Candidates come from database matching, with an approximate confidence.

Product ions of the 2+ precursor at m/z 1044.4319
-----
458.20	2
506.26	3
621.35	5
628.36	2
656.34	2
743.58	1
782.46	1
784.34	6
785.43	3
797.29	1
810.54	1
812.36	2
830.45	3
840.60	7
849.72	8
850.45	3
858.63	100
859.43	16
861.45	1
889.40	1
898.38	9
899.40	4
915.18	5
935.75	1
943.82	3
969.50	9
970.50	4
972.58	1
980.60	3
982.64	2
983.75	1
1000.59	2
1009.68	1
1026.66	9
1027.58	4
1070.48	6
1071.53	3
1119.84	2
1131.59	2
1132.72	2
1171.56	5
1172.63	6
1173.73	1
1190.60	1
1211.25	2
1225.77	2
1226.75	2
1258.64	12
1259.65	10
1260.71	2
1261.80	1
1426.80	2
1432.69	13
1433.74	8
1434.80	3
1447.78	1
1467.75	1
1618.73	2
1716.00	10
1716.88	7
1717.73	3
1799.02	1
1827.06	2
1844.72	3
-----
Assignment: SDGLPWC(pam)STTANYDTDDR
How sure: very likely
Modifications: propionamide on C7
Precursor error: -2.2 ppm
Intensity explained: 63%
Backbone bonds with an ion: 11 of 17
From protein: Matrix metalloproteinase-9 (MMP9, P14780)
Location: 250-267
Species: Homo sapiens
Precursor neutral mass: 2086.849 Da
Marked peaks:
| m/z | ion |
|---|---|
| 506.26 | y4+ |
| 621.35 | y5+ |
| 656.34 | b6+ |
| 784.34 | y6+ |
| 785.43 | y6+ iso1 |
| 830.45 | b7+ |
| 858.63 | y14++ |
| 898.38 | y7+ |
| 915.18 | y15++ |
| 969.50 | y8+ |
| 970.50 | y8+ iso1 |
| 1000.59 | b9-H2O+ |
| 1070.48 | y9+ |
| 1071.53 | y9+ iso1 |
| 1171.56 | y10+ |
| 1172.63 | b11-H2O+ |
| 1173.73 | b11-H2O+ iso1 |
| 1190.60 | b11+ |
| 1258.64 | y11+ |
| 1259.65 | y11+ iso1 |
| 1432.69 | y12+ |
| 1433.74 | y12+ iso1 |
| 1467.75 | b13+ |

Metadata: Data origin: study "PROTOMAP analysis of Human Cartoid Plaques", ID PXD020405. organism=Homo sapiens. Sample conditions: material: carotid atherosclerotic plaque tissue; clinical group: carotid atherosclerosis; method: SDS-PAGE in-gel tryptic digest, label-free LC-MS/MS; fraction: gel band 7. The proteins were cleaved with trypsin. Fragmentation was carried out by CID. Fragment tolerance: 0.5 m/z.